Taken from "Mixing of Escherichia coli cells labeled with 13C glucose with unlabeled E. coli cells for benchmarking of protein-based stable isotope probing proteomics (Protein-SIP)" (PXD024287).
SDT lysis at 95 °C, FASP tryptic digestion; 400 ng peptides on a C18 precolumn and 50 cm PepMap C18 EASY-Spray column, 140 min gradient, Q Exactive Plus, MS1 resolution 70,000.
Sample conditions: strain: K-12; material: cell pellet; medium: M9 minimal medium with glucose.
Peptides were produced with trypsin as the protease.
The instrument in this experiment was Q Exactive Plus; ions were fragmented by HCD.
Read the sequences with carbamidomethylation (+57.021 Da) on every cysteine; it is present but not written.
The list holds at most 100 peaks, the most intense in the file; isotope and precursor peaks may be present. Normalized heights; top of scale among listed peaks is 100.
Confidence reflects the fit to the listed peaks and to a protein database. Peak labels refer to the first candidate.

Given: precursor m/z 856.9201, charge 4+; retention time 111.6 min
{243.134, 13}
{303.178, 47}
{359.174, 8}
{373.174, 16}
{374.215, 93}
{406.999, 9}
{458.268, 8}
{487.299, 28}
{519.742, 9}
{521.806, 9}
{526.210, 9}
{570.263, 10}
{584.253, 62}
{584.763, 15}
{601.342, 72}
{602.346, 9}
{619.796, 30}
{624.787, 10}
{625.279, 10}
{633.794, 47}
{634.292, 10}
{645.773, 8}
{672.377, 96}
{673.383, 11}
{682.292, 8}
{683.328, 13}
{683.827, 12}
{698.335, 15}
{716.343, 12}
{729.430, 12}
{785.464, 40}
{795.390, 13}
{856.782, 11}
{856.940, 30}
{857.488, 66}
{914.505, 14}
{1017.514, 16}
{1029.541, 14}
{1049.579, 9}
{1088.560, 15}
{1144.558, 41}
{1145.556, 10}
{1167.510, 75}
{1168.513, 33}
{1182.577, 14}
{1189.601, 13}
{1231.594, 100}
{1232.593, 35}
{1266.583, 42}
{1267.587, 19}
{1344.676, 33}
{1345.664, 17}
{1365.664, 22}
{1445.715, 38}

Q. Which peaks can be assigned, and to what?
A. 1231.594 (y_11); 672.377 (y_6); 374.215 (y_3); 1167.510 (b_11); 601.342 (y_5); 584.253 (b_11²⁺); 633.794 (b_12²⁺); 303.178 (y_2); 1266.583 (b_12); 1144.558 (y_10); 785.464 (y_7); 1445.715 (y_13); 1232.593 (y_11 13C); 1168.513 (b_11 13C); 1344.676 (y_12); 487.299 (y_4); 1365.664 (b_13); 1267.587 (b_12 13C); 373.174 (IGSD internal); 1029.541 (y_9); 914.505 (y_8); 795.390 (b_7); 683.328 (b_13²⁺); 243.134 (IE internal); 683.827 (b_13²⁺ 13C); 673.383 (y_6 13C); 1145.556 (y_10 13C); 625.279 (b_5); 624.787 (b_12-H2O²⁺); 634.292 (b_12²⁺ 13C); 526.210 (b_4); 519.742 (b_10²⁺); 602.346 (y_5 13C); 682.292 (b_6)

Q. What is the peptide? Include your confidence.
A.
1. VCHEVGLDAGEVVIGSDIETLSDDELANLAQR: 0.99

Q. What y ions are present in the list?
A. y2, y3, y4, y5, y6, y7, y8, y9, y10, y11, y12 and y13.